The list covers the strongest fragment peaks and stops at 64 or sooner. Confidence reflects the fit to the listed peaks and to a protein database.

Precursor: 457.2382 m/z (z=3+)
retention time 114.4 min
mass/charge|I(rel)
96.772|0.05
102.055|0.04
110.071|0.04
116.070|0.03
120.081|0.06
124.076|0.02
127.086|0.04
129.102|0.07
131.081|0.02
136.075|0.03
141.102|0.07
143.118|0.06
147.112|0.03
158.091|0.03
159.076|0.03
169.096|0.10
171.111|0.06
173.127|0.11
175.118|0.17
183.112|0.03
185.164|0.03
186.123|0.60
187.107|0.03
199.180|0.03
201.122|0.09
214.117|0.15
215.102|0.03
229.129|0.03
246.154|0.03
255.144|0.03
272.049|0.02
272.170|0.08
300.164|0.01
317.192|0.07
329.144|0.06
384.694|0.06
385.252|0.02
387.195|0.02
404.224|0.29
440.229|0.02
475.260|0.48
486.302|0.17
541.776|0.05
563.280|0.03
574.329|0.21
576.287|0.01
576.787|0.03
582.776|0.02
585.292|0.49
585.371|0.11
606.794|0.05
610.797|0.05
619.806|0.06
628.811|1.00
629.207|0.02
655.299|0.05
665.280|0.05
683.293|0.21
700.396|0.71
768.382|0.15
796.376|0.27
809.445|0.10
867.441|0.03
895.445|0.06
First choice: (+57.02)-VQPGDTLGDIAAR
Confidence: 40%
Ion assignments: 129.10 a1, 158.09 y1-17, 175.12 y1, 229.13 y2-17, 246.15 y2, 300.16 y3-17, 317.19 y3, 585.29 y6-17, 655.30 b6, 768.38 b7

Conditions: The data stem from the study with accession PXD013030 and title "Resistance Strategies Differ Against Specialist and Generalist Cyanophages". Sample conditions: organism: Synechococcus; treatment: cyanophage infection. Digestion enzyme: trypsin. Mass spectrometer: Q Exactive. Fragmentation method: HCD.